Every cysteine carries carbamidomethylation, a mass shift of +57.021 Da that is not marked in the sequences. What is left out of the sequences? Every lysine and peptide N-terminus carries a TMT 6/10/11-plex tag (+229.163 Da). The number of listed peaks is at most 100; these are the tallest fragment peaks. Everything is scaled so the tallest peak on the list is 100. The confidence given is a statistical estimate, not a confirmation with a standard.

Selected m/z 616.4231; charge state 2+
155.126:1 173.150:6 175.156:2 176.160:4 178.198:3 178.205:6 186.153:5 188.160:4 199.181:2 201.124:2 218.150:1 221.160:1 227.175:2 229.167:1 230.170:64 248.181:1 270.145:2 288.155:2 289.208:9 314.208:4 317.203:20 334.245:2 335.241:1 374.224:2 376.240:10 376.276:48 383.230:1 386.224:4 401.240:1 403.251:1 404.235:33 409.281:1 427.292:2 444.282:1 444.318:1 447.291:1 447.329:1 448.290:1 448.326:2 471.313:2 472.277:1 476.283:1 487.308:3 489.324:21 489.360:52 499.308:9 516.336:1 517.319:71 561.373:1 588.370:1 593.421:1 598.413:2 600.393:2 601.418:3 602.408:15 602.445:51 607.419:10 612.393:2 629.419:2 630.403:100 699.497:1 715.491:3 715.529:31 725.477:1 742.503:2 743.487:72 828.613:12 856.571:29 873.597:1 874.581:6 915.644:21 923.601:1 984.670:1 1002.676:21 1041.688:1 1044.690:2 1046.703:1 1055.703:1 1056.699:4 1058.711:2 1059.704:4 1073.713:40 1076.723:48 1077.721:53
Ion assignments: y1 +K at 376.276 | y2 +L at 489.360 | y3 +I at 602.445 | y4 +I at 715.529 | y5 +L at 828.613 | y6 +S at 915.644 | b1 +S at 317.203 | b2 +S at 404.235 | b3 +L at 517.319 | b4 +I at 630.403 | b5 +I at 743.487 | b6 +L at 856.571 | b2-H2O at 386.224 | b3-H2O at 499.308 | b4-H2O at 612.393 | b5-H2O at 725.477 | a1 at 289.208 | a2 at 376.240 | a3 at 489.324 | a4 at 602.408 | a5 at 715.491 | parent-H2O^2 at 607.419 | int LI-CO at 199.181 | int SL at 201.124 | int LI at 227.175 | int SLI at 314.208 | int SLII at 427.292 | cleaved tag at 230.170
Suggested sequence: SSLIILK
Certainty: 99%
Modifications: only the fixed ones
Molecular formula: C52[13C]8H108N10[15N]2O14
Precursor error: -0.0 ppm
Explained intensity: 72%
Cleavages seen: 6 of 6
Measured neutral mass: 1230.832 Da
Residues the ladder does not order: none

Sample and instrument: The material is from Mus musculus. The sample: run type: fraction series; material: liver; genotype: Hlcs floxed; time: 24 h fasted; tmt mix: eGFP-injected control and iCre-injected Hlcs liver knockout; fraction: 12. The peptides come from proteins digested with trypsin. MS instrument: Orbitrap Fusion Lumos | fragmentation: HCD.